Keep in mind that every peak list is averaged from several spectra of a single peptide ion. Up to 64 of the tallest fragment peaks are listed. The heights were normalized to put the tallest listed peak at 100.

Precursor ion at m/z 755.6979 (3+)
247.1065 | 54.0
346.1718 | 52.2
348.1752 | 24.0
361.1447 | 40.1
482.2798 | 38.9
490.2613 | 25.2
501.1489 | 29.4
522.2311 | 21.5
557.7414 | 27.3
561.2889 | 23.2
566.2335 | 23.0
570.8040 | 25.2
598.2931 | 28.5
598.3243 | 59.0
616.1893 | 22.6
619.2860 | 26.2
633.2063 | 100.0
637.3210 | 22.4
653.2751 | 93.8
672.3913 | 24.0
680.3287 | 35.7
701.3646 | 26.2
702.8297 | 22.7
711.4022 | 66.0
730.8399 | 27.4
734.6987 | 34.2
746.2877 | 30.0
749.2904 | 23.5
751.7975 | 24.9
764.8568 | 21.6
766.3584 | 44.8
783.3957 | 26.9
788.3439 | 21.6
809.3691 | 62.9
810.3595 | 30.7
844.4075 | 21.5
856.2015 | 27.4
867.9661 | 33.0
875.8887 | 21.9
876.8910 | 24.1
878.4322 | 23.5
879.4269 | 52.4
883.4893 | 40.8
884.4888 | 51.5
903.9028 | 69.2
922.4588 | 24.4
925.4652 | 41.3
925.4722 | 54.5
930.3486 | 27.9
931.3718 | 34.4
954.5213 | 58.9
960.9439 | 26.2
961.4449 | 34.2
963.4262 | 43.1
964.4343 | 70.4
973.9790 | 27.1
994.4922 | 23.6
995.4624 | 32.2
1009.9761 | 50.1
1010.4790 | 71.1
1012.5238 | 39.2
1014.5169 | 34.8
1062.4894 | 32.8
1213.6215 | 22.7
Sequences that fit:
#1 VM(ox)VIGGDGYC(cam)GWATALHLSNK, 0.90
PTMs: oxidation on M2 and carbamidomethylation on C10
Calculated monoisotopic mass: 2264.0718 Da
Intensity explained: 24%
Stretches of unproven order: V1-M2, G5-G11, T14-A15, H17-K21
Peak identities: [(247.1065, "b2"), (346.1718, "b3"), (570.8040, "y10^2"), (598.3243, "y5"), (711.4022, "y6"), (844.4075, "b9-CH4SO"), (883.4893, "y8"), (903.9028, "y17^2"), (954.5213, "y9"), (1009.9761, "y19^2"), (1010.4790, "y19^2 iso1")]

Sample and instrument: Material from Zea mays was analysed. Fragmentation by CID.